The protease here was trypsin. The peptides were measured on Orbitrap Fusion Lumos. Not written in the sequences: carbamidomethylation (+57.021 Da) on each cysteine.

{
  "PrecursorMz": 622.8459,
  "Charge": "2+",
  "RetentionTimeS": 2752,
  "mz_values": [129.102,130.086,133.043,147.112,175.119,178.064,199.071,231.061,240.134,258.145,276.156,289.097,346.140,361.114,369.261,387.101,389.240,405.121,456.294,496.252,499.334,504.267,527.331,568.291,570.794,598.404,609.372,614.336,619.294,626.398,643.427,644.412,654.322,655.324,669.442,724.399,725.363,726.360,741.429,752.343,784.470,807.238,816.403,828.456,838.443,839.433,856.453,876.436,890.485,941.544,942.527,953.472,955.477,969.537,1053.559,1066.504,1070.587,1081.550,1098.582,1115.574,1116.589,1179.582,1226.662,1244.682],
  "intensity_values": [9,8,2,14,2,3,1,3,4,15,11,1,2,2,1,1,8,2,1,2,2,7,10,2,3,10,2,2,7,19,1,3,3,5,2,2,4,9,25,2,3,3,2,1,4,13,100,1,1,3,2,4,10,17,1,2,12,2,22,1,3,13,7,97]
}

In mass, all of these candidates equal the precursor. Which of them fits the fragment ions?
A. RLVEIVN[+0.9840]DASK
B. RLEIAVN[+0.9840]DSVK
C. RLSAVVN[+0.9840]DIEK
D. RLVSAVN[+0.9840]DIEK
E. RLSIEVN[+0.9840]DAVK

Option D: RLVSAVN[+0.9840]DIEK. Count of matched b and y ions: 4 for A, 2 for B, 11 for C, 14 for D and 2 for E.

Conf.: 99%
Ion assignments:
129.102	y1-18
130.086	y1-17
147.112	y1
231.061	int N[+0.9840]D
258.145	y2-18
276.156	y2
369.261	b3
389.240	y3
456.294	b4
499.334	a5
504.267	y4
527.331	b5
598.404	a6
609.372	b6-17
614.336	precursor-17^2
619.294	y5
626.398	b6
724.399	b7-17
741.429	b7
828.456	a8
838.443	b8-18
839.433	b8-17
856.453	b8
876.436	y8
941.544	a9
969.537	b9
1070.587	a10
1081.550	b10-17
1098.582	b10
1244.682	precursor